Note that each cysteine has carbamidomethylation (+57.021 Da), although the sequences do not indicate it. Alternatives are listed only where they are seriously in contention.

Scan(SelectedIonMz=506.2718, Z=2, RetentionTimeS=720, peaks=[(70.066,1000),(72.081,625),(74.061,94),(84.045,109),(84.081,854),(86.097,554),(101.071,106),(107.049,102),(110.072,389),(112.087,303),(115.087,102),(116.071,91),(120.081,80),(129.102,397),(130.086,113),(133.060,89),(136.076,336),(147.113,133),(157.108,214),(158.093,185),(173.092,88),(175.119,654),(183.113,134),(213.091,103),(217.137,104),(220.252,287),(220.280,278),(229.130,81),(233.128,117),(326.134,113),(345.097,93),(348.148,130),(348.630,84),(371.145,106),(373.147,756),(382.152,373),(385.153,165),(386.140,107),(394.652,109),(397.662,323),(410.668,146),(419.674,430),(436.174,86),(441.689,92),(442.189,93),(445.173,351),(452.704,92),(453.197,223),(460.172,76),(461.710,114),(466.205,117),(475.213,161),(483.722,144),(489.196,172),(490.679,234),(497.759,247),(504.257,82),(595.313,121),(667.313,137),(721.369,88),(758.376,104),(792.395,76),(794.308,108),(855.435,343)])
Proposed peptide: RPYSYVAR (confidence 99%)
Molecular formula: C46H70N14O12
Monoisotopic mass: 1010.5298 Da
Precursor mass error: -0.7 ppm
Matched intensity: 32%
Protein's organism: Saccharomyces cerevisiae
Measured neutral mass: 1010.529 Da
Ions assigned: immonium P = 70.066, immonium V = 72.081, immonium R-NH3 = 112.087, immonium Y = 136.076, y1-H2O = 157.108, y1-NH3 = 158.093, y1 = 175.119, y2-NH3 = 229.130, parent-NH3(2+) = 497.759, b4 = 504.257, y5 = 595.313, b5 = 667.313, y6 = 758.376, y7 = 855.435

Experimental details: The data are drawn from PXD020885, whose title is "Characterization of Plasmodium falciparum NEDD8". Taxonomy: Saccharomyces cerevisiae. Conditions of this sample: strain: BY4741; material: anti-HA immunoprecipitate of cell lysate; genotype: rub1 deletion expressing HA-tagged P. falciparum NEDD8; treatment: anti-HA immunoprecipitation; medium: YPD; extract: in-gel tryptic digest. The proteins had been digested by trypsin. Measured on Q Exactive HF (HCD).